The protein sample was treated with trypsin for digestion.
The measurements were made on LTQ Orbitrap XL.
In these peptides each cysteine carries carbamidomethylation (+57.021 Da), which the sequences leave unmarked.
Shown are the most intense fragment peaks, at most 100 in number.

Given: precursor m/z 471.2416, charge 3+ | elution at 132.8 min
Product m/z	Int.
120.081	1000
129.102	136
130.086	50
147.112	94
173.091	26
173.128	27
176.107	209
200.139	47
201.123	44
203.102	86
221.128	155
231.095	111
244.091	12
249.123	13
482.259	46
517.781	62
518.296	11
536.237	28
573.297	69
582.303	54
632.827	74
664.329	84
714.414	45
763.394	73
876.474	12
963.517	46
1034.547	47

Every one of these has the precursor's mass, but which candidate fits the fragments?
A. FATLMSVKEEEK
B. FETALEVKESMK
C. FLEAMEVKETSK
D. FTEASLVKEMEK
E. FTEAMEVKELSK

D; FTEASLVKEMEK.

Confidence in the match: 0.99
Fragment matches:
| m/z | ion |
|---|---|
| 120.081 | imm(F) |
| 129.102 | y1-H2O |
| 130.086 | y1-NH3 |
| 147.112 | y1 |
| 173.128 | int(SL-CO) |
| 201.123 | int(SL) |
| 203.102 | int(TE-CO) |
| 221.128 | a2 |
| 231.095 | int(TE) |
| 249.123 | b2 |
| 482.259 | y8^2+ |
| 517.781 | y9^2+ |
| 536.237 | b5 |
| 573.297 | y10-H2O^2+ |
| 582.303 | y10^2+ |
| 632.827 | y11^2+ |
| 664.329 | y5 |
| 763.394 | y6 |
| 876.474 | b8 |
| 963.517 | y8 |
| 1034.547 | y9 |